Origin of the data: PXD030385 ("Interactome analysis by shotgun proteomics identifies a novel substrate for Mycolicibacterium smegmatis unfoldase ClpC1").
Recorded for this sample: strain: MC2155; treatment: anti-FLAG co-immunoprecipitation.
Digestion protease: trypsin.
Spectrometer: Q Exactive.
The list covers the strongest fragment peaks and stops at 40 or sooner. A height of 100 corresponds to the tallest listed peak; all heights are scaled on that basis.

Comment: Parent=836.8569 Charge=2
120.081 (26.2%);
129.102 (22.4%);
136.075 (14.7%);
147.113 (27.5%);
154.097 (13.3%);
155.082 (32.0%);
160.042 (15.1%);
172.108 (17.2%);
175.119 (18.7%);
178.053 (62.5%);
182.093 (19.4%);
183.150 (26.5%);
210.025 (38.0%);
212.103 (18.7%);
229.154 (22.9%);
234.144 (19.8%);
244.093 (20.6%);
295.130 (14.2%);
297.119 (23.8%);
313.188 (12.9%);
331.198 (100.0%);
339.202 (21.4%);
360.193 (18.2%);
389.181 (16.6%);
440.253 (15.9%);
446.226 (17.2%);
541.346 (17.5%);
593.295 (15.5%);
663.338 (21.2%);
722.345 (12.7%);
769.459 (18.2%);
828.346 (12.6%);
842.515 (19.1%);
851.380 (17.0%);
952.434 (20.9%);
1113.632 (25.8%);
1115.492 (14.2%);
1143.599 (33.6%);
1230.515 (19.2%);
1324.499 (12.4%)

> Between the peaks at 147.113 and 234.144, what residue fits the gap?
Gap of 87.031 observed, consistent with residue mass 87.032 for serine (S).

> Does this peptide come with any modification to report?
None.

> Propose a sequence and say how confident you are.
1) QANEDYTEEFDPSK, 99%

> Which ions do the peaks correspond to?
y1 at 147.113, y2 at 234.144, y3 at 331.198, y4 at 446.226, y5 at 593.295, y7 at 851.380, y8 at 952.434, y9 at 1115.492, y10 at 1230.515, y1-18 at 129.102, y3-18 at 313.188, b2-18 at 182.093, b3-17 at 297.119, b11-18 at 1324.499, a2 at 172.108, p-17^2 at 828.346, internal NE at 244.093, imm. F at 120.081, imm. Y at 136.075

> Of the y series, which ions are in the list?
y1, y2, y3, y4, y5, y7, y8, y9 and y10.

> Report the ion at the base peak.
m/z 331.198 is identified as y3, representing the last 3 residues (PSK), charge 1+.

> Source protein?
Small ribosomal subunit protein bS1 (rpsA, A0QYY6), residues 364 to 377.